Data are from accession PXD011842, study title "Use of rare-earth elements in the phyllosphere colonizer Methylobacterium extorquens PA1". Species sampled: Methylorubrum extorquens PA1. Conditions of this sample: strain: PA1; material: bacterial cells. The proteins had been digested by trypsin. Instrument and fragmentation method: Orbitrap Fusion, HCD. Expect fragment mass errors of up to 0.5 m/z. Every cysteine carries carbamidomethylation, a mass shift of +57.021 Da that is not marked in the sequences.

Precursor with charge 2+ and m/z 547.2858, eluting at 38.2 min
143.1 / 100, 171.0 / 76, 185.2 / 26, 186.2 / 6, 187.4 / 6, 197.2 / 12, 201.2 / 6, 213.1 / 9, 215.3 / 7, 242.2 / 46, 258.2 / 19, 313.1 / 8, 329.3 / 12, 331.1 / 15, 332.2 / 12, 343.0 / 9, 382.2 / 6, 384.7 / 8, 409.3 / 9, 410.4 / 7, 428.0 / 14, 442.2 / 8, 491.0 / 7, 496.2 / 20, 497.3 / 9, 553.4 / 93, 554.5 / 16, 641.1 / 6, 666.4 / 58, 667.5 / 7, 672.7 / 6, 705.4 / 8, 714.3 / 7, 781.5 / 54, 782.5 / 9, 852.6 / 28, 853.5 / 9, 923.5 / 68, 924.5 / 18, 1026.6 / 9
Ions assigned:
  143.1 a2
  171.0 b2
  242.2 b3
  313.1 b4
  382.2 y7-H2O²⁺
  409.3 y3
  496.2 y4
  553.4 y5
  554.5 y5 M+1
  666.4 y6
  781.5 y7
  782.5 y7 M+1
  852.6 y8
  853.5 y8 M+1
  923.5 y9
  924.5 y9 M+1
Interpretation: AVAADLGSAYR
Confidence: very strong, 99%
Mods: none
Formula: C47H76N14O16
Calculated monoisotopic mass: 1092.5564 Da
Precursor mass error: +0.6 ppm
Intensity explained: 73%
Bond coverage: 7 of 10
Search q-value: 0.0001
Measured neutral mass: 1092.557 Da